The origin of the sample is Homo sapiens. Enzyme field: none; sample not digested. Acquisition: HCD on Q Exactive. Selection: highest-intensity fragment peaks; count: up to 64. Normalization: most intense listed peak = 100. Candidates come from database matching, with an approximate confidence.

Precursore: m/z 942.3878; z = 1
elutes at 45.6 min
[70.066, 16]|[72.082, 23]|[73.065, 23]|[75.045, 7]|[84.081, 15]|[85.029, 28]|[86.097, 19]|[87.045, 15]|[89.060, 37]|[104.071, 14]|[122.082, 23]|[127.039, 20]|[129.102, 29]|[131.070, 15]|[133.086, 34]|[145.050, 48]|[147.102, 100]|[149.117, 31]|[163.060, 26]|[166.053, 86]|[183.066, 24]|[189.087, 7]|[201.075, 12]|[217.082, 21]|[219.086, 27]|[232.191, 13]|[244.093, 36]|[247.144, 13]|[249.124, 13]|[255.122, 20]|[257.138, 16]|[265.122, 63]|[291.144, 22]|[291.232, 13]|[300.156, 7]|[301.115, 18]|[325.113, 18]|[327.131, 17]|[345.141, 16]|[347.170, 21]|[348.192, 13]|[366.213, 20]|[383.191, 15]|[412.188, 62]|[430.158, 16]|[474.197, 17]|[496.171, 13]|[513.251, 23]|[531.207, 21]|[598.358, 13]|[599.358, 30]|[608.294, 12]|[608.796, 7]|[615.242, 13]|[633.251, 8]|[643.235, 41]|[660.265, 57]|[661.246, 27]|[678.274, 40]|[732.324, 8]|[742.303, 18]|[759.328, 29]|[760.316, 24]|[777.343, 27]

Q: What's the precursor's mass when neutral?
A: Multiplying (m/z − 1.00728) by 1 gives a neutral mass of 941.381 Da.

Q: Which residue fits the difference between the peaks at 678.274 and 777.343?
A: Here the gap is 99.069, a match for valine (V) with its residue mass of 99.068.

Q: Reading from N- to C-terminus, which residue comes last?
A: M = methionine.

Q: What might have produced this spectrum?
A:
1. GENETFVM(+15.99) | 0.99

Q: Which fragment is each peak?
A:
imm(V) 72.08
y(1) 166.05
y(2) 265.12
b(3) 301.12
NET-H2O internal 327.13
NET internal 345.14
y(3)-CH4SO 348.19
y(3) 412.19
b(4) 430.16
b(5) 531.21
b(6)-H2O 660.27
b(6)-NH3 661.25
b(6) 678.27
b(7)-H2O 759.33
b(7)-NH3 760.32
b(7) 777.34